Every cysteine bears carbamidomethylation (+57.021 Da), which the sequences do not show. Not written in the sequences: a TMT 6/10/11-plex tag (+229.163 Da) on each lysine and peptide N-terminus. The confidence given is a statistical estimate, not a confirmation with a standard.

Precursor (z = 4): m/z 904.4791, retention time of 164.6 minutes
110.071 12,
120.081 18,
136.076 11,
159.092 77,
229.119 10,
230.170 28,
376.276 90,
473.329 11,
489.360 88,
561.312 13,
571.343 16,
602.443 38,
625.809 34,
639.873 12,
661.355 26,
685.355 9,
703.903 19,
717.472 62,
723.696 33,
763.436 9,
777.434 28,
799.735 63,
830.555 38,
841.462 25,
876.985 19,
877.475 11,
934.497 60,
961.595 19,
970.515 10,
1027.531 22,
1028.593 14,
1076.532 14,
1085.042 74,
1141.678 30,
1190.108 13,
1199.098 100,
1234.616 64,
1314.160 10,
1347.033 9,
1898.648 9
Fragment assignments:
- 376.276: y1 +K
- 489.360: y2 +L
- 602.443: y3 +I
- 717.472: y4 +D
- 830.555: y5 +L
- 961.595: y6 +M
- 1028.593: b7
- 1141.678: b8 +L
- 571.343: b8(2+)
- 639.873: b9(2+) +H
- 703.903: b10(2+) +Q
- 777.434: b11(2+) +F
- 841.462: b12(2+) +Q
- 561.312: b12(3+)
- 876.985: b13(2+) +A
- 934.497: b14(2+) +D
- 1027.531: b16(2+) +AD
- 685.355: b16(3+)
- 1085.042: b17(2+) +D
- 723.696: b17(3+)
- 1199.098: b19(2+) +ID
- 799.735: b19(3+)
- 1234.616: b20(2+) +A
- 1076.532: b17-17(2+)
- 229.119: internal DI
- 110.071: Imm-H
- 120.081: Imm-F
- 159.092: Imm-W
- 230.170: cleaved tag
Best candidate: RLEEASLLHQFQADADDIDAWMLDILK (prob. 0.99)
Mods: only the fixed ones
Elemental formula: C156[13C]8H258N38[15N]2O49S
Calculated monoisotopic mass: 3613.8856 Da
Mass error: +0.5 ppm
Intensity explained: 88%
Backbone bonds with an ion: 18 of 26
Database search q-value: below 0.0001
Source protein: Spectrin beta chain (SPTBN1, A0ABI7VQT8)
Position in protein: 739-765
Species: Felis catus
Order not fixed by the main ion series: R1-L7, A15-D16, I18-D19

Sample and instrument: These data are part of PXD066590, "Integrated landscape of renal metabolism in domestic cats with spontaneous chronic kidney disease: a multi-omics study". Sample origin: Felis catus. Recorded for this sample: material: kidney medulla. Proteins were proteolysed with trypsin. Recorded on Orbitrap Fusion Lumos.